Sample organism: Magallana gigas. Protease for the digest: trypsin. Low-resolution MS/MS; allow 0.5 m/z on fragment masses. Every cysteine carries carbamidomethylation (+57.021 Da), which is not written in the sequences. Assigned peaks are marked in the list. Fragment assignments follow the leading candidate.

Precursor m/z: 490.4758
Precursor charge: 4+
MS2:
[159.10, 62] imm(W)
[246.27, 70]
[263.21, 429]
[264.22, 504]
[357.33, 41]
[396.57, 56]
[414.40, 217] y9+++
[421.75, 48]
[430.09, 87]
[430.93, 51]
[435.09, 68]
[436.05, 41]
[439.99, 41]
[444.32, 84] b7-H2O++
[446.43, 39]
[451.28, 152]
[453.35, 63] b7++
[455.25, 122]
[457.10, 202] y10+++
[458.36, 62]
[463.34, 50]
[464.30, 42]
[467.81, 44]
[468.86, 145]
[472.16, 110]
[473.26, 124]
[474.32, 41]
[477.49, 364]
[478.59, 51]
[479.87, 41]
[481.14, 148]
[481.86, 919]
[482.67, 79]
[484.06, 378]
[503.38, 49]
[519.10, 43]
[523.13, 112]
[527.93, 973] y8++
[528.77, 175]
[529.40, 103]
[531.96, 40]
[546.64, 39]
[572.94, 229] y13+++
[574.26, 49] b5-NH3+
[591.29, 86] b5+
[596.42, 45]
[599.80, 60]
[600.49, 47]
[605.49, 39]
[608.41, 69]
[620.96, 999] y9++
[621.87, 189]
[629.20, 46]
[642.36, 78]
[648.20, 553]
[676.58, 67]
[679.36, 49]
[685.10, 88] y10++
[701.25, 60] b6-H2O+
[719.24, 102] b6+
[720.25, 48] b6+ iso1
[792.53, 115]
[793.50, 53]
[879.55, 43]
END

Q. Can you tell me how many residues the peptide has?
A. The peptide has 15 residues.

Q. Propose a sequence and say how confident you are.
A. QDMTDQWADRWEHLK (confidence 99%)

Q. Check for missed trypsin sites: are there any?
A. 1, C-terminal to R10.

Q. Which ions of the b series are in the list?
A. b5, b6 and b7.